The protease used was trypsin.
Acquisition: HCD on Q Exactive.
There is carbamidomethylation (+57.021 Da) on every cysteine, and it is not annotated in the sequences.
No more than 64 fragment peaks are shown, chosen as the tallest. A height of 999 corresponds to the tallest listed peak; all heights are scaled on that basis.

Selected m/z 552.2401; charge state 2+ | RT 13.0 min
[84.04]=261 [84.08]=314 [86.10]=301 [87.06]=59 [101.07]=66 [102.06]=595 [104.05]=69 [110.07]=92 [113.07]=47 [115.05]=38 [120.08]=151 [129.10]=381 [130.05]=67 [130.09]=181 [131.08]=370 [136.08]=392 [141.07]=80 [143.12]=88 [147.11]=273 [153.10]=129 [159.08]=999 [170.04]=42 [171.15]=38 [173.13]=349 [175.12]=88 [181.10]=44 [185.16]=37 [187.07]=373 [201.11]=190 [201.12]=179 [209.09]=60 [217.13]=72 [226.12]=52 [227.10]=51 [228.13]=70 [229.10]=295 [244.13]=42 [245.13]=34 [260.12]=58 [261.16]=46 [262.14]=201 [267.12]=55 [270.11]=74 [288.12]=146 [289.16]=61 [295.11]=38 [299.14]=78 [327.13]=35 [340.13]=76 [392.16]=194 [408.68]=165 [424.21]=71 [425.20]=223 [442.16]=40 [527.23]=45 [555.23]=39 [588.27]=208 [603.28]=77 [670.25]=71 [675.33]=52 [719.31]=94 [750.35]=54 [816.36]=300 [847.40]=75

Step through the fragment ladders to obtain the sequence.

At charge 2+, a precursor m/z of 552.2401 gives a neutral mass of 1102.466 Da.

From the C-terminus, the y series, with water plus one proton (19.018) as its origin:
y1 147.11: +128.09 = K
y2 262.14: +115.03 = D
y3 425.20: +163.06 = Y
y4 588.27: +163.07 = Y
y5 719.31: +131.04 = M
y6 816.36: +97.05 = P
End of the y ladder to MH+: 287.11 = perhaps T + W (order unknown)

b series (read from the N-terminus; start 1.007, a proton):
b2 159.08: +158.07 = perhaps A + S, or G + T (order unknown)
b3 288.12: +129.04 = E

That gives [158.07 Da]EPMYYDK; these steps do not settle the rest.

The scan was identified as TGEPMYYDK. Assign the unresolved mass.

The gap of 158.07 is TG, calculated 158.069.
Calculated mass 1102.464 Da; observed 1102.466 Da.

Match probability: 99%
Fragment assignments:
| m/z | ion |
|---|---|
| 159.08 | b2 |
| 102.06 | immonium E |
| 136.08 | immonium Y |
| 129.10 | y1-H2O |
| 187.07 | internal-GE |
| 131.08 | a2 |
| 84.08 | immonium K-NH3 |
| 816.36 | y6 |
| 229.10 | internal-PM |
| 147.11 | y1 |
| 84.04 | immonium E-H2O |
| 425.20 | y3 |
| 588.27 | y4 |
| 262.14 | y2 |
| 392.16 | internal-PMY |
| 201.11 | internal-PM-CO |
| 130.09 | y1-NH3 |
| 408.68 | y6 2+ |
| 288.12 | b3 |
| 719.31 | y5 |
| 141.07 | b2-H2O |
| 299.14 | internal-YY-CO |
| 270.11 | b3-H2O |
| 670.25 | internal-PMYYD |
| 104.05 | immonium M |
| 209.09 | internal-EP-H2O |
| 260.12 | a3 |
| 267.12 | internal-MY-CO |
| 227.10 | internal-EP |
| 244.13 | y2-H2O |
| 442.16 | internal-YYD |
| 555.23 | internal-PMYY |
| 295.11 | internal-MY |
| 327.13 | internal-YY |